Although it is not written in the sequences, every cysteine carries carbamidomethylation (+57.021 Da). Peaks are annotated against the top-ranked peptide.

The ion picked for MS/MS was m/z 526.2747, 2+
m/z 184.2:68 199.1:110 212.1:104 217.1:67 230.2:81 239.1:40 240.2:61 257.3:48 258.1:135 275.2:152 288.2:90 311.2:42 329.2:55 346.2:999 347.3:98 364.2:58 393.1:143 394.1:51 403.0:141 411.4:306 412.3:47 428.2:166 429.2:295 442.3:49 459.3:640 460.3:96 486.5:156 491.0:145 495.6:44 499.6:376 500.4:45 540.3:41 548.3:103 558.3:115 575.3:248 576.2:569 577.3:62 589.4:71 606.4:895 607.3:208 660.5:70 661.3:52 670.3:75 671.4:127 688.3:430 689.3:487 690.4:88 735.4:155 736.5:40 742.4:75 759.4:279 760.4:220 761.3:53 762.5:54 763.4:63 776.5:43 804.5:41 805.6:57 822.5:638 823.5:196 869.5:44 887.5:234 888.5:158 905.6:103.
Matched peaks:
| m/z | ion |
|---|---|
| 275.2 | y2 |
| 346.2 | y3 |
| 459.3 | y4 |
| 606.4 | y5 |
| 735.4 | y6 |
| 822.5 | y7 |
| 905.6 | b8 |
| 257.3 | y2-H2O |
| 258.1 | y2-NH3 |
| 329.2 | y3-NH3 |
| 442.3 | y4-NH3 |
| 589.4 | y5-NH3 |
| 804.5 | y7-H2O |
| 212.1 | b2-H2O |
| 428.2 | b4-H2O |
| 429.2 | b4-NH3 |
| 575.3 | b5-H2O |
| 576.2 | b5-NH3 |
| 688.3 | b6-H2O |
| 689.3 | b6-NH3 |
| 759.4 | b7-H2O |
| 887.5 | b8-H2O |
| 230.2 | b2 or y4^2 |
| 460.3 | y4 isotope |
| 577.3 | b5-NH3 isotope |
| 607.3 | y5 isotope |
| 690.4 | b6-NH3 isotope |
| 736.5 | y6 isotope |
| 823.5 | y7 isotope |
| 888.5 | b8-H2O isotope |
Candidate: QTSEFIAQK (firm, 99%)
Modifications: none; Molecular formula: C46H74N12O16; Intensity explained: 70%; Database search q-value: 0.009; Protein's organism: Mesomycoplasma hyopneumoniae; Residues whose order the peaks leave open: Q1-T2

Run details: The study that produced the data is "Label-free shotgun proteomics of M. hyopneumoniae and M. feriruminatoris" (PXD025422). The study covers Mesomycoplasma hyopneumoniae 232 and Mycoplasma feriruminatoris. Sample conditions: strain: 232; material: cells; medium: Hayflick medium without glucose with 0.5% sodium pyruvate; time: 48 h growth. Peptides were produced with trypsin as the protease. MS/MS on LTQ Orbitrap Velos, fragmentation by CID. Expect fragment mass errors of up to 0.5 m/z.